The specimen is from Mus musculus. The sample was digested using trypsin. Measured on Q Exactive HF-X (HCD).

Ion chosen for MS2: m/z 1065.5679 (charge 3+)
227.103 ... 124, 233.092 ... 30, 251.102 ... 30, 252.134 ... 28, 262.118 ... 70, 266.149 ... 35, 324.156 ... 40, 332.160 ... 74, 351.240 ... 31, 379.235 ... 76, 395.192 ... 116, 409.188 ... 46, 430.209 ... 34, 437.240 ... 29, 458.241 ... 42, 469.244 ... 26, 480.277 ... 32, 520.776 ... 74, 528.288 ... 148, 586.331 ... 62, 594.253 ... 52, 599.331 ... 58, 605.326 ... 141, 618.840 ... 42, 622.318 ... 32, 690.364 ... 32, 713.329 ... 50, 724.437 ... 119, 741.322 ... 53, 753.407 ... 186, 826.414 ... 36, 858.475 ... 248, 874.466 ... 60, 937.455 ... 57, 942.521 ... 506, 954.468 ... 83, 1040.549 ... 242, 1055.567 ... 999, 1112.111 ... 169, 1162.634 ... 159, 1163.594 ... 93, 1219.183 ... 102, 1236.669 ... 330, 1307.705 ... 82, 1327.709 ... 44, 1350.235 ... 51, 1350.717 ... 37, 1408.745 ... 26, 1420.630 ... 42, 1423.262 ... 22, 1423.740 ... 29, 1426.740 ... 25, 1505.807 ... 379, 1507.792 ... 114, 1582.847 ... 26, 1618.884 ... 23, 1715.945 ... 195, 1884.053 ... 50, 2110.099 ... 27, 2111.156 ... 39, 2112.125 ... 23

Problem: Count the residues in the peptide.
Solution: A total of 29 residues.

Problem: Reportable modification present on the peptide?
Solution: Modifications to report: none.

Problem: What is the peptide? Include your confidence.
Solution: YSVFNFLTLPEPAPLPTAPVPSEKAPQQR (prob. 0.99)

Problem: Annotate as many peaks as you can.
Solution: 227.103 -> internal PE | 233.092 -> b2-H2O | 251.102 -> b2 | 262.118 -> internal FN | 266.149 -> internal PAP | 324.156 -> internal PEP | 332.160 -> b3-H2O | 379.235 -> internal PAPL | 395.192 -> internal PEPA | 409.188 -> internal FNF | 437.240 -> internal LPEP | 520.776 -> y9(2+) | 528.288 -> y4 | 594.253 -> b5-NH3 | 599.331 -> y5 | 605.326 -> internal PEPAPL | 618.840 -> y11(2+) | 741.322 -> b6-NH3 | 753.407 -> y14(2+) | 858.475 -> y16(2+) | 942.521 -> y18(2+) | 954.468 -> b8-H2O | 1040.549 -> y9 | 1055.567 -> y20(2+) | 1112.111 -> y21(2+) | 1162.634 -> y22(2+) | 1219.183 -> y23(2+) | 1236.669 -> y11 | 1307.705 -> y12 | 1408.745 -> y13 | 1423.262 -> y26(2+) | 1505.807 -> y14 | 1507.792 -> y28-NH3(2+) | 1618.884 -> y15 | 1715.945 -> y16

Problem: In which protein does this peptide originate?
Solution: G patch domain-containing protein 1 (Gpatch1, Q9DBM1), residues 645 to 673.